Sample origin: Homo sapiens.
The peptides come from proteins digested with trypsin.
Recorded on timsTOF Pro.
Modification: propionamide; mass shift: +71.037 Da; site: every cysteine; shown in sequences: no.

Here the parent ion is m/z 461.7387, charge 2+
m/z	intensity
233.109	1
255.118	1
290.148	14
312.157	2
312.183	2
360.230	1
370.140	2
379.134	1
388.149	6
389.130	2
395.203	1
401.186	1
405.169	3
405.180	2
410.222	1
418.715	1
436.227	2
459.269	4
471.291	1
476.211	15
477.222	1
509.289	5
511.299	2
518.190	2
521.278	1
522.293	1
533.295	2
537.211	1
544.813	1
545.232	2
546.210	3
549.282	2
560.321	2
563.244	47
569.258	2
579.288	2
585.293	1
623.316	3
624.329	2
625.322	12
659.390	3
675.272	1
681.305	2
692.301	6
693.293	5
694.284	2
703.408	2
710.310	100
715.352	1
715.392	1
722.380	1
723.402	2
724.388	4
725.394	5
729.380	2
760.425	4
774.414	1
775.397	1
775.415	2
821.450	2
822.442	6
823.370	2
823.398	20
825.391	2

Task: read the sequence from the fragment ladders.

For precursor m/z 461.7387 and charge 2+: neutral mass 921.463 Da.

y-ion ladder, read starting at the C-terminus, from H2O plus a proton (19.018):
y2 290.148: +271.130 = maybe D + R; order not shown
y3 405.169: +115.021 = D
y4 476.211: +71.042 = A
y5 563.244: +87.033 = S
y6 710.310: +147.066 = F
y7 823.398: +113.088 = L/I
From the last y ion up to MH+: 99.07 = V

What the steps support is VLFSAD[271.130 Da]; they leave the rest open. Mass does not tell L from I, so L stands for either.

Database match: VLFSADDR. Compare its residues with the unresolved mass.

DR weighs 271.128, for the gap of 271.130.
The whole peptide comes to 921.456 Da, against 921.463 measured.

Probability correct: 99%
Matched peaks: 710.310 = y6; 563.244 = y5; 823.398 = y7; 476.211 = y4; 290.148 = y2; 692.301 = y6-18; 388.149 = y3-17; 693.293 = y6-17; 546.210 = y5-17; 405.169 = y3; 545.232 = y5-18; 389.130 = internal SADD; 360.230 = b3